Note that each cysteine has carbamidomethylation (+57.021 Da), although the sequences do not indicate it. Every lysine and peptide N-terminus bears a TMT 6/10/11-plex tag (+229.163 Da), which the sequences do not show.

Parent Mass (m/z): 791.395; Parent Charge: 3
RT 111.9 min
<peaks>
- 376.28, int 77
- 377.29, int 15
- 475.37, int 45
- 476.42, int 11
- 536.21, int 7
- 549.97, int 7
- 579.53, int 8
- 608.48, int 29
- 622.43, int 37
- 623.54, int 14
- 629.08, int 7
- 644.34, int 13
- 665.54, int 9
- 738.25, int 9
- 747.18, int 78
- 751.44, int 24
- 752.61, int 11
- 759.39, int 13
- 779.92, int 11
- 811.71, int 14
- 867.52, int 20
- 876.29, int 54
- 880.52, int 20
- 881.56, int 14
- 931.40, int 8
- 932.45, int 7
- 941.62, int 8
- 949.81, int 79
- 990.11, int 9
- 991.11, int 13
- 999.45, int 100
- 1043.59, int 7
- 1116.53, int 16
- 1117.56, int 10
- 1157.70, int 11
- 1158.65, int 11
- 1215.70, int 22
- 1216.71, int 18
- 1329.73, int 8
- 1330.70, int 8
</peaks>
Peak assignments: 376.28 y1; 475.37 y2; 622.43 y3; 751.44 y4; 880.52 y5; 1043.59 y6; 1157.70 y7; 579.53 y7^2; 629.08 y8^2; 644.34 b4; 759.39 b5; 931.40 b7; 1116.53 b9; 1215.70 b10; 608.48 b10^2; 1329.73 b11; 665.54 b11^2; 747.18 b12^2; 811.71 b13^2; 876.29 b14^2; 949.81 b15^2; 999.45 b16^2; 549.97 b9-18^2; 990.11 b16-18^2; 377.29 y1 iso1; 476.42 y2 iso1; 623.54 y3 iso1; 752.61 y4 iso1; 881.56 y5 iso1; 1117.56 b9 iso1; 1216.71 b10 iso1
Peptide call: EADVDGDGQVNYEEFVK
Chance of being right: 0.99
PTMs: only the fixed ones
Calculated monoisotopic mass: 2371.1585 Da
Share of listed intensity explained: 89%
Protein match: Calmodulin-related protein (PAPYR_3630, A0ABQ8UM40)
Precursor neutral mass: 2371.163 Da

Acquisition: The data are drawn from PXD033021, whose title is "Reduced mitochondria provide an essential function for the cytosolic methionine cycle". Sample origin: Paratrimastix pyriformis. Experimental condition: material: cells; tmt channels: differential centrifugation subcellular fractions (LOPIT). For digestion, trypsin was used. Precursors were fragmented using CID; instrument: Orbitrap Fusion. Fragments were measured at unit resolution, so match them within 0.5 m/z.